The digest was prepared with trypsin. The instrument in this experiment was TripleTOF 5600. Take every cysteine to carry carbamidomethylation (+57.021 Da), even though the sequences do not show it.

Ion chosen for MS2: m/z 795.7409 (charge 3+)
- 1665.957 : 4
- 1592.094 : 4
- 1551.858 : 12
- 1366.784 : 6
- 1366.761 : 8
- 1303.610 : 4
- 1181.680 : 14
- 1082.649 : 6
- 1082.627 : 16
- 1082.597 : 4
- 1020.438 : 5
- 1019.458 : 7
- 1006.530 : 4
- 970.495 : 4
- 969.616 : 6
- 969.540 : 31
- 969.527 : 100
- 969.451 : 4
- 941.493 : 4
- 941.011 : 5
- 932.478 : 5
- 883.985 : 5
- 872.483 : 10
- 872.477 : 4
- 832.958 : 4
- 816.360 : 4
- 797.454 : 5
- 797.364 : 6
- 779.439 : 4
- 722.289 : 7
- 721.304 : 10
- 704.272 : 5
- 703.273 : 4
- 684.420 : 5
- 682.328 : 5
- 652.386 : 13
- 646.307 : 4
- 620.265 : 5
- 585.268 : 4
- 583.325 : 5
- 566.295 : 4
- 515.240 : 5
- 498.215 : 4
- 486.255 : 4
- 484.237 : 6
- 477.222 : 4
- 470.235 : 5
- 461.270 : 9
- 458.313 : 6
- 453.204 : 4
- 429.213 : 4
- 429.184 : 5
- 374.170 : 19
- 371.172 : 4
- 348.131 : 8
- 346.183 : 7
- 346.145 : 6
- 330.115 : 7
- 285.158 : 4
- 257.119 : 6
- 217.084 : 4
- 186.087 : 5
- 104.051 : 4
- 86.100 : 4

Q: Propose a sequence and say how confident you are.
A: [Gln->pyro-Glu]-QYVMDTLNAGQVIPGYGHAVLR
Assignment confidence: 99%
Other possibilities: none found

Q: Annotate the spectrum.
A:
- y9, 969.527
- b3, 374.170
- y11, 1181.680
- y6, 652.386
- y15, 1551.858
- b6, 721.304
- y13, 1366.761
- b9, 1019.458
- a3, 346.183
- y4, 458.313
- internal VMD, 346.145
- internal YGHA, 429.184
- y18^2, 941.011
- y18-17^2, 932.478
- b6-17, 704.272
- internal NA, 186.087
- b7-18, 816.360
- b12, 1303.610
- internal DT, 217.084
- internal GQV, 285.158
- internal NAGQ, 371.172
- b6-18, 703.273
- y16^2, 832.958
- y8, 872.477
- y19^2, 1006.530
- y10, 1082.597
- imm. M, 104.051

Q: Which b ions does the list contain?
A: b3, b6, b9 and b12.

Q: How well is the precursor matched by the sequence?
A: The theoretical m/z is 795.7388, which gives an error of +2.6 ppm.

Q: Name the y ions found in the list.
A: y4, y6, y8, y9, y10, y11, y13, y15, y16, y18 and y19.